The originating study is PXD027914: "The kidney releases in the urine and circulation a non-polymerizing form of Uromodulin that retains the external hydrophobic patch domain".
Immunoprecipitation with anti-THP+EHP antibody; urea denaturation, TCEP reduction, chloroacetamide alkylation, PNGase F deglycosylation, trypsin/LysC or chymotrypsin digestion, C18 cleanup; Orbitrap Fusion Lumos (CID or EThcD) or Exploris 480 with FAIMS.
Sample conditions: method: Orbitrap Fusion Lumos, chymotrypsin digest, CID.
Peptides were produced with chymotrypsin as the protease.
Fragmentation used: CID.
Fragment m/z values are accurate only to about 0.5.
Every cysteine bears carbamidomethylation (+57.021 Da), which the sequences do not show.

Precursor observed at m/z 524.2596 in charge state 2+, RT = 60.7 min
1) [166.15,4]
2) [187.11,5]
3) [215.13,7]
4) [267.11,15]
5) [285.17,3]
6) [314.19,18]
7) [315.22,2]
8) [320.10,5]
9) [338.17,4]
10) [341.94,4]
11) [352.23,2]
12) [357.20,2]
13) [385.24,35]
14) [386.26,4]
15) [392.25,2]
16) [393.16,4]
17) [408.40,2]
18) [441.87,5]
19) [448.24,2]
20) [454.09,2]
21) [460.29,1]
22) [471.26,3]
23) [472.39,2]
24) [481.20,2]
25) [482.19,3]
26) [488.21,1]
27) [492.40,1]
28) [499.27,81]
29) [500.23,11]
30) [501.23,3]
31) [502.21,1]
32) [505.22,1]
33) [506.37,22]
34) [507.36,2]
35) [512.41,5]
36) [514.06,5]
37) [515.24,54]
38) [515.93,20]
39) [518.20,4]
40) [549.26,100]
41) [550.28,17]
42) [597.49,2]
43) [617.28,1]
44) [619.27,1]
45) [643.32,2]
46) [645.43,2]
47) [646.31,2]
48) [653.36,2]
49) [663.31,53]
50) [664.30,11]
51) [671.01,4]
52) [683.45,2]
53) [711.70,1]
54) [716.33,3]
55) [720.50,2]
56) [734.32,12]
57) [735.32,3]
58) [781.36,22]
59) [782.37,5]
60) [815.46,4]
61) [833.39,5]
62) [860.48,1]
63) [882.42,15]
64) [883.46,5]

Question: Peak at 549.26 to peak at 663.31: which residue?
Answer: The spacing comes out at 114.05. That corresponds to asparagine (N), residue mass 114.04.

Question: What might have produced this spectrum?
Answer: {"DVVANPGQTF": "confident"}

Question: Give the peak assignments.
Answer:
y1: 166.15
y2: 267.11
y5: 549.26
y6: 663.31
y7: 734.32
y8: 833.39
b2: 215.13
b3: 314.19
b4: 385.24
b5: 499.27
b7: 653.36
b8: 781.36
b9: 882.42
y7-H2O: 716.33
y8-H2O: 815.46
b5-H2O: 481.20
b5-NH3: 482.19
a2: 187.11
a5: 471.26
precursor-H2O++: 515.24
b4 13C: 386.26
b5 13C: 500.23
y5 13C: 550.28
y6 13C: 664.30
y7 13C: 735.32
b8 13C: 782.37
b9 13C: 883.46

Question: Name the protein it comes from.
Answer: Hyaluronidase-1 (HYAL1, Q12794), residues 57 to 66.

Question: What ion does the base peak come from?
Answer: Assignment for m/z 549.26: y5, i.e. the last 5 residues (PGQTF), charge 1+.